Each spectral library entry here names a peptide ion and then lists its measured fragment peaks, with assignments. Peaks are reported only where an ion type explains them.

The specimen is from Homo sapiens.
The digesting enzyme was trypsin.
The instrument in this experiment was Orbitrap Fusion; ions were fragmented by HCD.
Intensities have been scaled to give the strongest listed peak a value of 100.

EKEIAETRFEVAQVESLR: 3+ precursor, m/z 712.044
120.080 | 3 [immonium F]
175.118 | 8 [y1]
201.122 | 3 [internal SL]
240.133 | 36 [b2-H2O]
258.144 | 6 [b2]
369.176 | 13 [b3-H2O]
375.235 | 7 [y3]
387.187 | 14 [b3]
500.272 | 4 [b4]
504.276 | 7 [y4]
603.344 | 10 [y5]
608.295 | 3 [b10-H2O^2]
617.311 | 3 [b10^2]
666.839 | 3 [b11^2]
667.360 | 4 [y11^2]
669.029 | 14 [y17^3]
706.038 | 33 [prec-H2O^3]
717.888 | 31 [y12^2]
731.405 | 7 [y6]
773.402 | 3 [y13-H2O^2]
782.410 | 22 [y13^2]
802.441 | 10 [y7]
809.426 | 4 [y14-NH3^2]
817.930 | 74 [y14^2]
874.471 | 57 [y15^2]
901.508 | 6 [y8]
929.985 | 7 [y16-H2O^2]
930.487 | 9 [y16-NH3^2]
938.993 | 100 [y16^2]
1177.612 | 4 [y10]
ID confidence: 0.99